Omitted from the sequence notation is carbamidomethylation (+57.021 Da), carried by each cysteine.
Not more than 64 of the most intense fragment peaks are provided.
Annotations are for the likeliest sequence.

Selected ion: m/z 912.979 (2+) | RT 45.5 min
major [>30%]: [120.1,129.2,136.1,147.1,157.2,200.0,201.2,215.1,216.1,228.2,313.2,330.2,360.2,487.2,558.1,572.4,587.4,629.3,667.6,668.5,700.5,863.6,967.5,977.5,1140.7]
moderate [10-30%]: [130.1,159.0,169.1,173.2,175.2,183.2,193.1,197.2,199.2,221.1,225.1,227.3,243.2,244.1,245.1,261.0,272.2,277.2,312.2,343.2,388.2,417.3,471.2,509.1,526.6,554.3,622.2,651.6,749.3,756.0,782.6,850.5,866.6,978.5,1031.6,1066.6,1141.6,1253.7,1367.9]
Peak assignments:
147.1,y1
360.2,y3
587.4,y5
700.5,y6
863.6,y7
977.5,y8
1140.7,y9
1253.7,y10
1367.9,y11
243.2,b2
330.2,b3
572.4,b5
129.2,y1-H2O
228.2,y2-H2O
343.2,y3-NH3
225.1,b2-H2O
312.2,b3-H2O
554.3,b5-H2O
215.1,a2
136.1,immonium Y
978.5,y8 isotope
1141.6,y9 isotope
Likeliest peptide: ELSQNIYNYLNINVK (confidence 99%)
Calculated mass: 1823.9418 Da; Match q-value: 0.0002; Protein: Glucose-6-phosphate isomerase (pgi, P57636); Residues: 515-529

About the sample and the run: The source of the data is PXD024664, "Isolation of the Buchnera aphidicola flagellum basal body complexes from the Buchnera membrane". The biological material was derived from Buchnera aphidicola str. APS (Acyrthosiphon pisum). Conditions of this sample: strain: APS (symbiont of Acyrthosiphon pisum); material: Buchnera cells isolated from pea aphids; host: Acyrthosiphon pisum line LSR1, 4th instar. The digest was prepared with trypsin. Mass spectrometer: Orbitrap Fusion. The fragment scans are low resolution (about ±0.5 m/z).